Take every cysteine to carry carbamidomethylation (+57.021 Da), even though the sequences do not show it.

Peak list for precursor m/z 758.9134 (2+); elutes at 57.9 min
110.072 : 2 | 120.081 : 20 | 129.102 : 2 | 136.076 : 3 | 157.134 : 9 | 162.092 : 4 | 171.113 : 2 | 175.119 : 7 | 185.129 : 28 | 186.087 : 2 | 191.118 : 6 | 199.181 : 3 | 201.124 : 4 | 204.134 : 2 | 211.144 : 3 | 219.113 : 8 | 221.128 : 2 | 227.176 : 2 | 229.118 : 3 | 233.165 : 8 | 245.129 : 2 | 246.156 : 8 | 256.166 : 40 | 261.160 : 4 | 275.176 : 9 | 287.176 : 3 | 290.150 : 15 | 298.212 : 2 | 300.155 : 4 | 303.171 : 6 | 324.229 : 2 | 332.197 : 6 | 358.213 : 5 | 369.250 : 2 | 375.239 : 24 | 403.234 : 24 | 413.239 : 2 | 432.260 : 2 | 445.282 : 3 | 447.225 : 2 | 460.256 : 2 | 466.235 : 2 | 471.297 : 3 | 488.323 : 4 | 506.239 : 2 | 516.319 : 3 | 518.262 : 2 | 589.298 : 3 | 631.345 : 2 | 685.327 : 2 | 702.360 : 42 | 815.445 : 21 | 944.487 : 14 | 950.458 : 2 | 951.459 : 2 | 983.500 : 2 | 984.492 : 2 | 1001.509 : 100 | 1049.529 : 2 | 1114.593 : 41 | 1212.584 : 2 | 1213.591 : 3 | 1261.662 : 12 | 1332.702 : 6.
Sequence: IAAFIGELPVMEAR
Conf.: very strong
Modified residues: none | Formula: C69H113N17O19S | Calculated monoisotopic mass: 1515.8119 Da | Precursor mass error: +0.2 ppm | Observed mass: 1515.812 Da | Residues whose order the peaks leave open: I1-A2, P9-V10, M11-E12
Annotated peaks: y(9) (1001.509) | y(6) (702.360) | y(10) (1114.593) | b(3) (256.166) | b(2) (185.129) | a(4) (375.239) | b(4) (403.234) | y(7) (815.445) | F immonium (120.081) | int AAF (290.150) | y(8) (944.487) | y(11) (1261.662) | a(2) (157.134) | y(2) (246.156) | int AF (219.113) | int FI-CO (233.165) | y(1) (175.119) | y(12) (1332.702) | int AF-CO (191.118) | int AFI (332.197) | int FI (261.160) | int IGE (300.155) | a(5) (488.323) | int LP (211.144) | b(5) (516.319) | y(4) (506.239) | y(6)-NH3 (685.327) | y(9)-H2O (983.500) | int FIGE (447.225) | int IGEL (413.239) | y(9)-NH3 (984.492) | int IG (171.113)

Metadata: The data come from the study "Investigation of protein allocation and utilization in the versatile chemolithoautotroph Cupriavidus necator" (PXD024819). Source species: Cupriavidus necator H16. Experimental condition: strain: H16 (DSM 428); genome: GCA_000009285.2; material: whole cells; setting: chemostat steady state; medium: minimal medium, ammonium limitation (fructose carbon source); dilution rate: 0.25 per hour. Proteins were subjected to digestion with trypsin. Which instrument and fragmentation? Q Exactive HF and HCD.